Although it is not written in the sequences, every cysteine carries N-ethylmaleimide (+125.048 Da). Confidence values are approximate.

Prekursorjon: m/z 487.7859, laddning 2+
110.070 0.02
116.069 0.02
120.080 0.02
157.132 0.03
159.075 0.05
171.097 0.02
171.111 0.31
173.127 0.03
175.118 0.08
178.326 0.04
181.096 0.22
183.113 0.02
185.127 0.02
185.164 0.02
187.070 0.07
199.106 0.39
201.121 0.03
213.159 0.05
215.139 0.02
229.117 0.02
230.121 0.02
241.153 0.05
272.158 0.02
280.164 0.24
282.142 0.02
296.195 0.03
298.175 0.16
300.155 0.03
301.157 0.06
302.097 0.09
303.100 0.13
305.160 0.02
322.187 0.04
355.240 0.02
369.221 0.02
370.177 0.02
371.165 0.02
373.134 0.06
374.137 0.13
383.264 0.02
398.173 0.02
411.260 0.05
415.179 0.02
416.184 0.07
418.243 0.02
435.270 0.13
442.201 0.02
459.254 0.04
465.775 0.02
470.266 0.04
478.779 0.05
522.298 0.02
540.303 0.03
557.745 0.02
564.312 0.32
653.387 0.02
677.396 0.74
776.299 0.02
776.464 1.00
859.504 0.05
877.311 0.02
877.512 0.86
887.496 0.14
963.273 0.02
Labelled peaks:
* 175.118 = y1
* 322.187 = y2
* 435.270 = y3
* 564.312 = y4
* 677.396 = y5
* 776.464 = y6
* 877.512 = y7
* 199.106 = b2
* 298.175 = b3
* 411.260 = b4
* 540.303 = b5
* 653.387 = b6
* 305.160 = y2-NH3
* 418.243 = y3-NH3
* 859.504 = y7-H2O
* 181.096 = b2-H2O
* 280.164 = b3-H2O
* 171.111 = a2
* 383.264 = a4
* 478.779 = precursor-H2O(2+)
* 173.127 = internal TV-CO
* 183.113 = internal TV-H2O
* 185.164 = internal VL-CO
* 201.121 = internal TV
* 213.159 = internal VL
* 120.080 = imm(F)
Top candidate: PTVLELFR 0.99
Formula: C46H75N11O12
Precursor mass error: -2.5 ppm
Share of listed intensity explained: 77%
Backbone bonds with an ion: 7 of 7

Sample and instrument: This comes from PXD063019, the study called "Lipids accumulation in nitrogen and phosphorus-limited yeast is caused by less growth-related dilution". The study's record names Yarrowia lipolytica and Rhodotorula toruloides. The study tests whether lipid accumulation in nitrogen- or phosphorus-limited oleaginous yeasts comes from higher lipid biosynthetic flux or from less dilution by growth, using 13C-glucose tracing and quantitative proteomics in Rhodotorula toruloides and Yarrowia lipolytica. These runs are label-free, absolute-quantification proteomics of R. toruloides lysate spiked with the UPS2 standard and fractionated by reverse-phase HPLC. Sample details: strain: IFO0880; material: cells; method: label-free data-dependent acquisition, Orbitrap Fusion Lumos. Digestion: trypsin. The spectra were recorded with HCD fragmentation.